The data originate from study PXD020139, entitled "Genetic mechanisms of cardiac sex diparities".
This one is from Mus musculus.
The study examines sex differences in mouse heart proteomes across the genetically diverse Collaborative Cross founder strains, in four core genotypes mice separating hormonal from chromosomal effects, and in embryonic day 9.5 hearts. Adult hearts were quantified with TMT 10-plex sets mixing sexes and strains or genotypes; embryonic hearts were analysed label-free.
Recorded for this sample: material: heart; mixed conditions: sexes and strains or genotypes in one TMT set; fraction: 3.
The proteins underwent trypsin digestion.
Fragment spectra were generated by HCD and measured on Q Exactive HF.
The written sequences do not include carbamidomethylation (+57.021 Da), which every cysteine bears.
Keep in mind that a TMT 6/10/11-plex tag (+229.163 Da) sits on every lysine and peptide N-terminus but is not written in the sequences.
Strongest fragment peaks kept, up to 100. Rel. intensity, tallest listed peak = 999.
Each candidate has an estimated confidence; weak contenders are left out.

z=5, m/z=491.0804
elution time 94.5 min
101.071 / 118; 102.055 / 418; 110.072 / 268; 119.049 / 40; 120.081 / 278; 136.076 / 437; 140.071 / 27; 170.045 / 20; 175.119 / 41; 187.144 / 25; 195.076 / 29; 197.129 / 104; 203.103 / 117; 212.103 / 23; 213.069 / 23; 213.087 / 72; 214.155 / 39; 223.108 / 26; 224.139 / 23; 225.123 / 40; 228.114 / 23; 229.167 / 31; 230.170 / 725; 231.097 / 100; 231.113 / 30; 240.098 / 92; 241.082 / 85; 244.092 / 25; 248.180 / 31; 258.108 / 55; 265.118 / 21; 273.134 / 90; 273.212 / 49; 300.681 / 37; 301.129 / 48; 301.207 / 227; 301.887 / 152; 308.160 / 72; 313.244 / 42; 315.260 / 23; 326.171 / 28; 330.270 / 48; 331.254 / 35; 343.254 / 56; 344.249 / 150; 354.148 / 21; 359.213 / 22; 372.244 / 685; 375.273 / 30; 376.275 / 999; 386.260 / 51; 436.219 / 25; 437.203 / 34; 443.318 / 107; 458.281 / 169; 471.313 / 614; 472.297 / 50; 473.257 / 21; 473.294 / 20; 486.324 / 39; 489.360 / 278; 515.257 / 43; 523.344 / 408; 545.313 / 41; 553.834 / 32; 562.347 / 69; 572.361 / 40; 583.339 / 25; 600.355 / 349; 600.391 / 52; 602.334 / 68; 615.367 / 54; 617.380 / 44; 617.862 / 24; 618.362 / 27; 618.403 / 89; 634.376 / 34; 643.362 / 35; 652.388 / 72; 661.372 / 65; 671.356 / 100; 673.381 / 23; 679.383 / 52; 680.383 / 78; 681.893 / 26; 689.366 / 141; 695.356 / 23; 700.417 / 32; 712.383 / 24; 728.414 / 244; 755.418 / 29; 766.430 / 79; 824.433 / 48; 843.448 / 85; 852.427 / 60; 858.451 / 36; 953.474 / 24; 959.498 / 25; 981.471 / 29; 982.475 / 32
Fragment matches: y1 +K (376.275); y2 +F (523.344); y3 +E (652.388); y4 +N (766.430); y5++ +K (562.347); y8++ +EEQ (755.418); b1 +A (301.207); b2 +A (372.244); b3 +V (471.313); b4 +E (600.355); b5 +Q (728.414); y3-H2O (634.376); y5-NH3++ (553.834); y6-NH3++ (617.862); y7-H2O++ (681.893); a1 (273.212); a2 (344.249); a3 (443.318); a4 (572.361); a5 (700.417); int TE-CO (203.103); int TE-H2O (213.087); int TE (231.097); int EQ-H2O (240.098); int NE (244.092); int EQ (258.108); int QK (486.324); int EQK (615.367); immonium Q (101.071); immonium E (102.055); immonium F (120.081); cleaved tag (230.170); y6-NH3++ iso1 (618.362)
Peptide: AAVEQLTEEQKNEFK
Estimated probability: 0.99
Modified residues: only the fixed ones | Monoisotopic mass: 2450.3625 Da | Precursor mass error: +1.3 ppm | Explained intensity: 62% | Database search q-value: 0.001 | From protein: Troponin C, slow skeletal and cardiac muscles (Tnnc1, P19123) | Order not shown by the fragments: L6-T7, E8-Q10